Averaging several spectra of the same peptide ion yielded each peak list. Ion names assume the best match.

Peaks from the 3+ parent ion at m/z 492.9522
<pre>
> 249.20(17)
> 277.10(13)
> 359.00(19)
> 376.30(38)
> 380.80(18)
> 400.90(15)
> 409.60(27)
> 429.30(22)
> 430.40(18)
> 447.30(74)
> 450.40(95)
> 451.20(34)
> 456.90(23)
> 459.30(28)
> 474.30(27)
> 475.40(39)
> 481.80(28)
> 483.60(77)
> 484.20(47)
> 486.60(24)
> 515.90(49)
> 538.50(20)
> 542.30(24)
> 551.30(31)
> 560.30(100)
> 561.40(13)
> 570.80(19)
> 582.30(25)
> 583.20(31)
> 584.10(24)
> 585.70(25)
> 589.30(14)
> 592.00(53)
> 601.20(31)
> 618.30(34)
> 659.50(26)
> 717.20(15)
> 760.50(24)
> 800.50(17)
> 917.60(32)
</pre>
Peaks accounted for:
560.30 y5
450.40 b9-H2O^2
447.30 y4
515.90 b10^2
376.30 y3
618.30 b6
917.60 b9
551.30 b11^2
601.20 y12^2
459.30 b9^2
659.50 y6
760.50 y7
542.30 y5-H2O or b11-H2O^2
429.30 y4-H2O
380.80 y7^2
800.50 b8-H2O
249.20 a2
400.90 b8-H2O^2
277.10 b2
561.40 y5 iso1
Best candidate: LYNAGVVTVLATQK - 99%
Elemental formula: C67H113N17O20; Matched intensity: 54%; Bonds covered: 7 of 13; Stretches of unproven order: L1-Y2, N3-V6, T12-K14

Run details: The sample was prepared from Schizosaccharomyces pombe. For these spectra the fragmentation method was CID. The fragment scans are low resolution (about ±0.5 m/z).